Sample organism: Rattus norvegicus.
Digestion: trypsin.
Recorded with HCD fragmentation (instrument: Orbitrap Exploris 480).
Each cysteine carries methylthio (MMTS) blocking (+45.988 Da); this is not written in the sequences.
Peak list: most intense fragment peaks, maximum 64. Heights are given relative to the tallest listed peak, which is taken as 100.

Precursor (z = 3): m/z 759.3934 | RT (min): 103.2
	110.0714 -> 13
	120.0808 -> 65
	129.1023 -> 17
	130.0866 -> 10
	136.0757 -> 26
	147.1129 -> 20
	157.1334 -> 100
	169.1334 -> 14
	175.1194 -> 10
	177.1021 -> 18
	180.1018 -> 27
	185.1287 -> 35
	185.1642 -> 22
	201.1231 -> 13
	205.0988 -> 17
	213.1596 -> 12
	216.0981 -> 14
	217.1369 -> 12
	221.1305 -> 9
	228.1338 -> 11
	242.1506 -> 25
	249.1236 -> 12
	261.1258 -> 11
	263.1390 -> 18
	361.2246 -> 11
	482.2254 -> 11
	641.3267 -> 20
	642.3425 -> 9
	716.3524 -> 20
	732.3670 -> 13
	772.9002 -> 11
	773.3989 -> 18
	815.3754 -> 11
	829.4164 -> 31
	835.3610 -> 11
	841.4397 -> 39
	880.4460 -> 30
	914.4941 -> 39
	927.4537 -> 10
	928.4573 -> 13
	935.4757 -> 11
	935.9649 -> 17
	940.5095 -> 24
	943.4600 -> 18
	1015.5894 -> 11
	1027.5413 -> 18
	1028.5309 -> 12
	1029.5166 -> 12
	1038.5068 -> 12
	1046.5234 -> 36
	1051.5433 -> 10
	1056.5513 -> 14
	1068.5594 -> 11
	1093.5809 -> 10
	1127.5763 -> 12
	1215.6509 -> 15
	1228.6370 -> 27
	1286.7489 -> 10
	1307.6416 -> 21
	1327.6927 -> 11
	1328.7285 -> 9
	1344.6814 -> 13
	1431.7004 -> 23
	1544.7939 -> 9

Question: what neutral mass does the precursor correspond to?
Mass (neutral) 2275.158 Da, computed as (m/z − 1.00728) × 3.

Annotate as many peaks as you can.
y1 +K at 147.1129, y5 at 641.3267, y7 +SL at 841.4397, y8 +V at 940.5095, y9 +Q at 1068.5594, y10 +F at 1215.6509, y11 +E at 1344.6814, y12 +S at 1431.7004, y12^2 at 716.3524, y13 +L at 1544.7939, y13^2 at 772.9002, y15^2 +SQ at 880.4460, y18^2 +GFQ at 1046.5234, b2 +AI at 185.1287, b3 +G at 242.1506, b7 at 732.3670, y1-18 at 129.1023, y1-17 at 130.0866, y9-17 at 1051.5433, a2 at 157.1334, int. GF-28 at 177.1021, int. LS at 201.1231, int. GF at 205.0988, int. QS at 216.0981, int. QV at 228.1338, H immonium at 110.0714, F immonium at 120.0808, y13^2+i at 773.3989

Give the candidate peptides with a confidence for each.
AIGFQSQLSEFQVSLHDLEK, probability 99%

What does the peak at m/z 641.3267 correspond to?
m/z 641.3267 is y5: the last 5 residues (HDLEK), charge 1+.

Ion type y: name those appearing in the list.
y1, y5, y7, y8, y9, y10, y11, y12, y13, y15 and y18.